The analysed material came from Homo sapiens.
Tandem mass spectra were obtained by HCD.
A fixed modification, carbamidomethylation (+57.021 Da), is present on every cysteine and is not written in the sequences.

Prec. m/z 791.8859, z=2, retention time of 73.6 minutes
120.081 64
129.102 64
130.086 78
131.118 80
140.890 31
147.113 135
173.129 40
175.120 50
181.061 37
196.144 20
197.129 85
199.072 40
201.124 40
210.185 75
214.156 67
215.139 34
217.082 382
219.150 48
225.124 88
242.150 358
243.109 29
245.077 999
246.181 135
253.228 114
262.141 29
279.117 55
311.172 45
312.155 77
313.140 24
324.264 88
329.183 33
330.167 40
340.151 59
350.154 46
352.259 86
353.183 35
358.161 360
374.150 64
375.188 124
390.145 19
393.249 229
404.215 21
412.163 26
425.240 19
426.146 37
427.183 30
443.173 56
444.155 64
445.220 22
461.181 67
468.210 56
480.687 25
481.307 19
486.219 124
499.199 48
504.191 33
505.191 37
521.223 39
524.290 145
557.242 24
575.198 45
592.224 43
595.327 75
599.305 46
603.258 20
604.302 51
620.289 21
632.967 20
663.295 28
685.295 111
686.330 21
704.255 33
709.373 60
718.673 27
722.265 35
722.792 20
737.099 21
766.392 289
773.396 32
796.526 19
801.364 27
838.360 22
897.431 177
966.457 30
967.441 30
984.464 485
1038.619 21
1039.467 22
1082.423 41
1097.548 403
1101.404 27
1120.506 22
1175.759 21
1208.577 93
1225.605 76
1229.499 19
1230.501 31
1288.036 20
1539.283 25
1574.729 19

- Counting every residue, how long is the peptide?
  The peptide has 14 residues.

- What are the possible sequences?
  DELQLSMGNAMFVK
Chance of being right: 99%
Alternative assignments: -

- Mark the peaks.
  y1 +K (147.113) | y2 +V (246.181) | y3 +F (393.249) | y4 +M (524.290) | y5 +A (595.327) | y6 +N (709.373) | y7 +G (766.392) | y8 +M (897.431) | y9 +S (984.464) | y10 +L (1097.548) | y11 +Q (1225.605) | b2 +DE (245.077) | b3 +L (358.161) | b4 +Q (486.219) | b5 +L (599.305) | b6 +S (686.330) | y1-H2O (129.102) | y1-NH3 (130.086) | y7-NH3(2+) (375.188) | y9-H2O (966.457) | y9-NH3 (967.441) | y11-NH3 (1208.577) | y11-H2O(2+) (604.302) | b3-H2O (340.151) | b4-H2O (468.210) | a2 (217.082) | a3 (330.167) | internal-LS-CO (173.129) | internal-LS (201.124) | internal-LQ-CO (214.156) | internal-LQ (242.150) | internal-GNA (243.109) | internal-MF (279.117) | internal-QLS-H2O (311.172) | internal-QLS (329.183) | internal-AMF (350.154) | internal-MGNA (374.150) | internal-SMGN (390.145) | Imm-F (120.081)